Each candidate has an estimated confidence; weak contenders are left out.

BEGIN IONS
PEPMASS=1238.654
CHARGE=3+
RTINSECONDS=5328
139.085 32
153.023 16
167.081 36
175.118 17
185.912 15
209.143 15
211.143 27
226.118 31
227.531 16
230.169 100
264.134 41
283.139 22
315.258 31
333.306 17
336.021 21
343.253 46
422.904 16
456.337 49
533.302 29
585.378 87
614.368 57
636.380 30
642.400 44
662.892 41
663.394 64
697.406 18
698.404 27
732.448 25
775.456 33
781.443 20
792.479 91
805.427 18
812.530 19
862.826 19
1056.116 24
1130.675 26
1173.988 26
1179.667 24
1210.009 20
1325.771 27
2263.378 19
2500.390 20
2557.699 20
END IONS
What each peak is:
y1: 175.118
y7: 792.479
y10: 1130.675
y11^2+: 614.368
y12^2+: 662.892
b1: 343.253
b2: 456.337
b3: 585.378
b4: 642.400
y7-17: 775.456
y13-98^2+: 697.406
y15-98^2+: 781.443
a1: 315.258
internal-PL: 211.143
internal-PQ: 226.118
internal-GPQ: 283.139
internal-PPPQI: 533.302
tag ion: 230.169
y12^2+ iso1: 663.394
Best hit: (+229.16)-ILEGPQQSLSGS(+79.97)PLQPIPAS(+79.97)PPPQIPPGLRPR
Confidence: tentative
Also possible: (+229.16)-ILEGPQQS(+79.97)LSGSPLQPIPAS(+79.97)PPPQIPPGLRPR (speculative); (+229.16)-ILEGPQQSLS(+79.97)GSPLQPIPAS(+79.97)PPPQIPPGLRPR (speculative)
Protein: DNA-directed RNA polymerase I subunit RPA34 (POLR1G, O15446) | Location: 117-148

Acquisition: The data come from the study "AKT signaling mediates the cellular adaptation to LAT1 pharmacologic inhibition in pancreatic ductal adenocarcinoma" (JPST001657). The sample originates from Homo sapiens. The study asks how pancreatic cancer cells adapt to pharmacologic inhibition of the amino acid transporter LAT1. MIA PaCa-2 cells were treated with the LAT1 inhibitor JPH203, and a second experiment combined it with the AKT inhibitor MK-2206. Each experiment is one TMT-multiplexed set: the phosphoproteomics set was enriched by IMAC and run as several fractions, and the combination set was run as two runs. Proteolysis: trypsin. Instrument used: Q Exactive.